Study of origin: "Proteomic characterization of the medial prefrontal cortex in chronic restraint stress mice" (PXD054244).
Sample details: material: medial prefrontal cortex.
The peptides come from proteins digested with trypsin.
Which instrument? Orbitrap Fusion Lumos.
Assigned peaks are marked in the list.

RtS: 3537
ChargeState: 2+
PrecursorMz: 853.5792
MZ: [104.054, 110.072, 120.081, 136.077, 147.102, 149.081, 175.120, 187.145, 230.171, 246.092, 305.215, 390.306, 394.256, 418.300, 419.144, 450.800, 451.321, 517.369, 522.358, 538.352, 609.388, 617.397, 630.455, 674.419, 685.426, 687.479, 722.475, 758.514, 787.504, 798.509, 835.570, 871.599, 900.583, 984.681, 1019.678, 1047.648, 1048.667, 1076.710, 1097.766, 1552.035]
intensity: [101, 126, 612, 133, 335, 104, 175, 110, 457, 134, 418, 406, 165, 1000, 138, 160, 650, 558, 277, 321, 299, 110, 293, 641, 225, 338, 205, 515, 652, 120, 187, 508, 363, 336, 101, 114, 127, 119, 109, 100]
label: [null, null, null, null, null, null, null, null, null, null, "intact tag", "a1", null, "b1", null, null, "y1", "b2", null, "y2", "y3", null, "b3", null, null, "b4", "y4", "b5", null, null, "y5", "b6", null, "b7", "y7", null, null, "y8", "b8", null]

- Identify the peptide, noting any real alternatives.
  [TMTpro]-IVLGAILLASK[TMTpro], probability 99%
Probably mixed in: [TMTpro]-IAGAGLLFVGGGIGGTILYAK[TMTpro], charge 3, m/z 852.86; its peaks: 522.36 is y2; 617.40 is b4; 674.42 is b5; 685.43 is y3; 787.50 is b6; 798.51 is y4; 900.58 is b7